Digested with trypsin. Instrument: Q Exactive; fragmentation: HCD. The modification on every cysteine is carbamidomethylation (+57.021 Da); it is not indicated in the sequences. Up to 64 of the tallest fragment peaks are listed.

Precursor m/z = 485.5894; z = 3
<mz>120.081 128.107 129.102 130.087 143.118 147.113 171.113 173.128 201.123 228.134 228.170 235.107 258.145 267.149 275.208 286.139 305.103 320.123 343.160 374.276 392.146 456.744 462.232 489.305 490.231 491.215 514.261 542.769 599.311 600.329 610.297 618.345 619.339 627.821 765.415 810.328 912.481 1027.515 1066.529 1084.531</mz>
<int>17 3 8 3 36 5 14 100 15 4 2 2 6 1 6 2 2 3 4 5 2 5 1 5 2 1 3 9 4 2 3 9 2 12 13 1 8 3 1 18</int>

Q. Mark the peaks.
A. 147.113 = y1+ | 275.208 = y2+ | 374.276 = y3+ | 489.305 = y4+ | 618.345 = y5+ | 765.415 = y6+ | 912.481 = y7+ | 456.744 = y7++ | 1027.515 = y8+ | 514.261 = y8++ | 1084.531 = y9+ | 542.769 = y9++ | 599.311 = y10++ | 627.821 = y11++ | 201.123 = b2+ | 258.145 = b3+ | 129.102 = y1-H2O+ | 130.087 = y1-NH3+ | 600.329 = y5-H2O+ | 1066.529 = y9-H2O+ | 173.128 = a2+ | 143.118 = internal LG-CO | 171.113 = internal LG | 228.134 = internal GLG | 228.170 = internal VK | 286.139 = internal LGD | 320.123 = internal GDF | 343.160 = internal GLGD | 392.146 = internal FED | 491.215 = internal FEDV | 120.081 = immonium F

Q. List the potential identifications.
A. SLGLGDFFEDVKK
Confidence in the match: firm